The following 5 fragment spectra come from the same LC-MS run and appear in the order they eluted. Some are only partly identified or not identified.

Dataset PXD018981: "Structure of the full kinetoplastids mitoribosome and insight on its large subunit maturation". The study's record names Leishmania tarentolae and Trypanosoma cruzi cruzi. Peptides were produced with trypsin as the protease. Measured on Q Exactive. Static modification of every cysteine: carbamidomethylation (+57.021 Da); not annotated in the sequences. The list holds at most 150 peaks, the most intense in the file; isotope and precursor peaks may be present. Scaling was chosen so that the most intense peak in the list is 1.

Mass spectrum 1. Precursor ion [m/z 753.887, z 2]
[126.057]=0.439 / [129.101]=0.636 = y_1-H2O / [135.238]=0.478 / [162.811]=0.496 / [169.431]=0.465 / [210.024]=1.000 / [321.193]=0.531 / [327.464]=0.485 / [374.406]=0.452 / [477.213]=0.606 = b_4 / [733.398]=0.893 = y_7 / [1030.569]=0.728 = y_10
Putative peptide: SM(+15.99)KNPTVPGLMSTK
How sure: 60%
Next best: -

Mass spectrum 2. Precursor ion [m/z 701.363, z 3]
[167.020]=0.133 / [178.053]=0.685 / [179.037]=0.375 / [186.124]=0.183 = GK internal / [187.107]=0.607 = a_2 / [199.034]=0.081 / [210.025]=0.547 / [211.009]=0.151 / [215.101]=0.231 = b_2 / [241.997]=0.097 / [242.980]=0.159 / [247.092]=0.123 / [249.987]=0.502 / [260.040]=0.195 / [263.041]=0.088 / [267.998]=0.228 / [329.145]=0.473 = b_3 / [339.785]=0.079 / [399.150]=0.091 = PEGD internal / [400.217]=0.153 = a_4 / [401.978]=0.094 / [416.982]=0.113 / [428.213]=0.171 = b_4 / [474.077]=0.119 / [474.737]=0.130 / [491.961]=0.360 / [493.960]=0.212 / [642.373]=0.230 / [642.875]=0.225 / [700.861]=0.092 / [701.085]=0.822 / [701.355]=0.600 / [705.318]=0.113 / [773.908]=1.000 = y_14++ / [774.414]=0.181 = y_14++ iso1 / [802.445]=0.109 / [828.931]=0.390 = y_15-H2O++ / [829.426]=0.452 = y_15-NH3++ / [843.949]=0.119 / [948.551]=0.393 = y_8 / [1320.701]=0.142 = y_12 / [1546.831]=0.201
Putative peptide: DVNVQPEGDSLPGKDLYKK
How sure: 90%
Next best: -
Calculated mass: 2101.0691 Da | Residues whose order the peaks leave open: D1-V2, P6-E7, G8-L11, P12-K19

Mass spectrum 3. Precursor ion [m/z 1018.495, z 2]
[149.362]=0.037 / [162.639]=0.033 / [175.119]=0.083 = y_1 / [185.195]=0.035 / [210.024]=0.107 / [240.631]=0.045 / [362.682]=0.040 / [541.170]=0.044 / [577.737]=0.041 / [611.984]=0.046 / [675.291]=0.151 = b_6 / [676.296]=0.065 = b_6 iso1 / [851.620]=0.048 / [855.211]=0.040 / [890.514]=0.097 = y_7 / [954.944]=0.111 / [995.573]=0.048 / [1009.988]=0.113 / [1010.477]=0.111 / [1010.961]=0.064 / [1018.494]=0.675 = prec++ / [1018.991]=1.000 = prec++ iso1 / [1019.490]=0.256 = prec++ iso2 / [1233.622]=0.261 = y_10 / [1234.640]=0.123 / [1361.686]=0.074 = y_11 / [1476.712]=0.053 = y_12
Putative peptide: KNTTDDQPMDKLTLMER
How sure: 90%
Next best: -
Calculated mass: 2034.9714 Da | Residues whose order the peaks leave open: K1-D5, P8-D10, K11-E16

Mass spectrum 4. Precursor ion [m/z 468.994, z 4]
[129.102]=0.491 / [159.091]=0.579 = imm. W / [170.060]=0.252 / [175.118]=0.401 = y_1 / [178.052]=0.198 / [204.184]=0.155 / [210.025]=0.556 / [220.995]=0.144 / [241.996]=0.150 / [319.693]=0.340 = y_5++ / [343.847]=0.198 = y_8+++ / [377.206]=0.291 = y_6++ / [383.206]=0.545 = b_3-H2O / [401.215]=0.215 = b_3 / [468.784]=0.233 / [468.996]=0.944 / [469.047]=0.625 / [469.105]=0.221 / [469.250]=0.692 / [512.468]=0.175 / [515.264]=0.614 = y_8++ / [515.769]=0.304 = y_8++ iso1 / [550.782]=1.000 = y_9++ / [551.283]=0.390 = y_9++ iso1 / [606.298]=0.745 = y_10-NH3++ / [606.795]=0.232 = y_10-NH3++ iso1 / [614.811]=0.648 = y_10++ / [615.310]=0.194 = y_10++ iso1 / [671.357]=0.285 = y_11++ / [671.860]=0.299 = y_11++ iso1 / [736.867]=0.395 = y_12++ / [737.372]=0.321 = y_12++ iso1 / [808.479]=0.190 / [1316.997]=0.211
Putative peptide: LTWMIQAFEDRGHLR
How sure: 99%
Next best: -
Calculated mass: 1871.9465 Da | Residues whose order the peaks leave open: L1-W3, F8-E9, R11-L14

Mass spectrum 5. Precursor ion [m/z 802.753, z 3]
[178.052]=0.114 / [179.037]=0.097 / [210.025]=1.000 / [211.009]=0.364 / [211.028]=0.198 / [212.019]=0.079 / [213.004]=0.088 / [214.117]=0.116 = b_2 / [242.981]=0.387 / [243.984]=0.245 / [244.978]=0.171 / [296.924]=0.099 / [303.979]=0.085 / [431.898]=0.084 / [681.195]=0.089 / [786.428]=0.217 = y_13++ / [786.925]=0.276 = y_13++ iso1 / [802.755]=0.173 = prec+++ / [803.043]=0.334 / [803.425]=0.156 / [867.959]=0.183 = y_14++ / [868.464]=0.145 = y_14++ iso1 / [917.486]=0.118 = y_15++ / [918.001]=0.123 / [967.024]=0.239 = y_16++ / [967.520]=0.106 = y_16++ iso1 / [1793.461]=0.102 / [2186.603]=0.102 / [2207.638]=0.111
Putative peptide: VNMEVVYPSTPAQYFHVLRR
How sure: 90%
Next best: -
Calculated mass: 2405.2314 Da | Residues whose order the peaks leave open: V1-N2, M3-E4, P8-R20